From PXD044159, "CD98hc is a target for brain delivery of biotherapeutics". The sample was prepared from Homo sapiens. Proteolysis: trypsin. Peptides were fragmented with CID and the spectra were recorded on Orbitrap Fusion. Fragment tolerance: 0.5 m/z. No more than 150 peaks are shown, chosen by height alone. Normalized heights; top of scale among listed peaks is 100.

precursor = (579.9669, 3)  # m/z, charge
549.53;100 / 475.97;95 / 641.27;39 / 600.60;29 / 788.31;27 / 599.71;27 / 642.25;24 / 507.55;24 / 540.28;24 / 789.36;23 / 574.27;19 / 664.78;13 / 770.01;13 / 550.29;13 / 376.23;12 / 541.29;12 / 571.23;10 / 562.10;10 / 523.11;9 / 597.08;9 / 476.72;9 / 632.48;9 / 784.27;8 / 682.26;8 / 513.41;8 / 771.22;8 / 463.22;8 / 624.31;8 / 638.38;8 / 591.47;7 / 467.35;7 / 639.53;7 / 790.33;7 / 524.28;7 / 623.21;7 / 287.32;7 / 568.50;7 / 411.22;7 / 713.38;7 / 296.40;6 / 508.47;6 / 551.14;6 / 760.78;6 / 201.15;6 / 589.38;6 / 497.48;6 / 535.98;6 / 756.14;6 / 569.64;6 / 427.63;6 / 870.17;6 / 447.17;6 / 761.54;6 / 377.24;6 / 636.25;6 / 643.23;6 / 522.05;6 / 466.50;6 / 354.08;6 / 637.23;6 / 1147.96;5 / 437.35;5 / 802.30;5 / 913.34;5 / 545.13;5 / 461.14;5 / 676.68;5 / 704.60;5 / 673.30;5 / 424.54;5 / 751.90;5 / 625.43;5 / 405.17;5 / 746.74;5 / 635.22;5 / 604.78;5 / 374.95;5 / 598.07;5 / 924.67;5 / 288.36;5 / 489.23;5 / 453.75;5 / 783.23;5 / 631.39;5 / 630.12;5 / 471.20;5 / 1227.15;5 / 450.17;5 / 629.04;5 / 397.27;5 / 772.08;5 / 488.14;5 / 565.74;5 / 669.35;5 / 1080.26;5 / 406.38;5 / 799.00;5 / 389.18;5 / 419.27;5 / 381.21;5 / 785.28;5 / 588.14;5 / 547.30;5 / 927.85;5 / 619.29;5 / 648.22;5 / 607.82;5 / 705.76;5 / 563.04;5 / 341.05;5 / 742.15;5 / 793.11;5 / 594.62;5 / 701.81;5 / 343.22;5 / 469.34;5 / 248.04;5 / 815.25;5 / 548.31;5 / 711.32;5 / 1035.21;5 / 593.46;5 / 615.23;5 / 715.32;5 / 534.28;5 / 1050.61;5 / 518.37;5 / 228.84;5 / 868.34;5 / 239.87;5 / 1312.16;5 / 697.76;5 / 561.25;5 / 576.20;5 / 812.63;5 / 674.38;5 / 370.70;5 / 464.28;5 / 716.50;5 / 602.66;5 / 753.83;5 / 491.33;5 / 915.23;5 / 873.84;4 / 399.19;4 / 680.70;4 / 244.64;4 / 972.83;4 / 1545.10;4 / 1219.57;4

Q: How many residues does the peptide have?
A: A total of 13 residues.

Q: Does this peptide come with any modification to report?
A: Yes, the peptide has a TMT 6/10/11-plex tag on K13.

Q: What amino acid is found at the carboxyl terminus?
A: Lysine (K)

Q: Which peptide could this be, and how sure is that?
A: AEPLETFPFDQSK[TMT6plex] - confident

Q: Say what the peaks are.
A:
y1: 376.23
y2: 463.22
y6 2+: 475.97
y7 2+: 549.53
y8 2+: 599.71
y9 2+: 664.78
b2: 201.15
b4: 411.22
b5: 540.28
b6: 641.27
b7: 788.31
b12 2+: 682.26

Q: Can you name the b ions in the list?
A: b2, b4, b5, b6, b7 and b12.

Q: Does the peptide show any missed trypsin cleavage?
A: The peptide contains none.